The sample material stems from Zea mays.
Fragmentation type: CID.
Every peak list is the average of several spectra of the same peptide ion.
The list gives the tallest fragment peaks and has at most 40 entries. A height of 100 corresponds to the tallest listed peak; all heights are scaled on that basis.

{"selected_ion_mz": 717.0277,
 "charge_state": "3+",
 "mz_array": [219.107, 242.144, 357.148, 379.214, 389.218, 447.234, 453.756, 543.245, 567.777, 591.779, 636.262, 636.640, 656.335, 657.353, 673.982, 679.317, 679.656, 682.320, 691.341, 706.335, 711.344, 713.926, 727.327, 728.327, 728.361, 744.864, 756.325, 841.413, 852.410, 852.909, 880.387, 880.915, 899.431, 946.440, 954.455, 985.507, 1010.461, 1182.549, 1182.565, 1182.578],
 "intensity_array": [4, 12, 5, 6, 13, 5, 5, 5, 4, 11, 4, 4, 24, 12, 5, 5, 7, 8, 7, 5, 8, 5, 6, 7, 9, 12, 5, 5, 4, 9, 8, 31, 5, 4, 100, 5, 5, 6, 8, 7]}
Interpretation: LQFGGGTLGHPWGNAPGAAANR (90%)
Modified residues: none | Molecular formula: C95H141N31O27 | Theoretical neutral mass: 2148.0613 Da | Intensity explained: 58% | Backbone bonds with an ion: 7 of 21 | Source protein: Ribulose bisphosphate carboxylase large chain (rbcL, P00874) | Location: 400-421 | Residues the ladder does not order: G5-T7, L8-G13, N14-A15, P16-R22
Assigned peaks: 242.144 b2, 389.218 b3, 543.245 b6-NH3, 636.640 y20+++, 656.335 y7, 679.317 y21+++, 679.656 y21+++ isotope, 711.344 p-NH3+++, 744.864 y15++, 841.413 y9, 852.410 y18++, 880.915 y19++, 954.455 y20++